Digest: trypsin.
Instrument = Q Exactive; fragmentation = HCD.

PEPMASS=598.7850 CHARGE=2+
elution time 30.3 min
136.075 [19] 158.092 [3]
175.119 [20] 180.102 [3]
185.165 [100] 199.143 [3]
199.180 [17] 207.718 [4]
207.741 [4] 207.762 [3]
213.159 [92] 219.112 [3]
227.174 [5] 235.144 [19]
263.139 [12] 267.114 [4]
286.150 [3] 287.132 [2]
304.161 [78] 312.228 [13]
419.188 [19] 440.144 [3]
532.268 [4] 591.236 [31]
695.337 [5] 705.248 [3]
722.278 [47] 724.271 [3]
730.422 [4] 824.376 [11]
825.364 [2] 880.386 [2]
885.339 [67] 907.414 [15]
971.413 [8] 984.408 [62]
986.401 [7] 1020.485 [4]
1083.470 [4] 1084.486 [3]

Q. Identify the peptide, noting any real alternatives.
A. LVVYMGDDER [very high]

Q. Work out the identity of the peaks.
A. {"136.075": "immonium Y", "158.092": "y(1)-NH3", "175.119": "y(1)", "185.165": "a(2)", "199.143": "int VV", "213.159": "b(2)", "235.144": "int VY-CO", "263.139": "int VY", "286.150": "y(2)-H2O", "287.132": "y(2)-NH3", "304.161": "y(2)", "312.228": "b(3)", "419.188": "y(3)", "591.236": "y(5)", "705.248": "y(6)-NH3", "722.278": "y(6)", "885.339": "y(7)", "984.408": "y(8)", "1083.470": "y(9)"}

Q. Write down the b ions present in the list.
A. b2 and b3.

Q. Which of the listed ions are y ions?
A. y1, y2, y3, y5, y6, y7, y8 and y9.

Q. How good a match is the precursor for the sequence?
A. Calculated m/z 598.7844 implies an error of +0.9 ppm.

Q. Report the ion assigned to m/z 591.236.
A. The peak at m/z 591.236 is y(5): the last 5 residues (GDDER), charge 1+.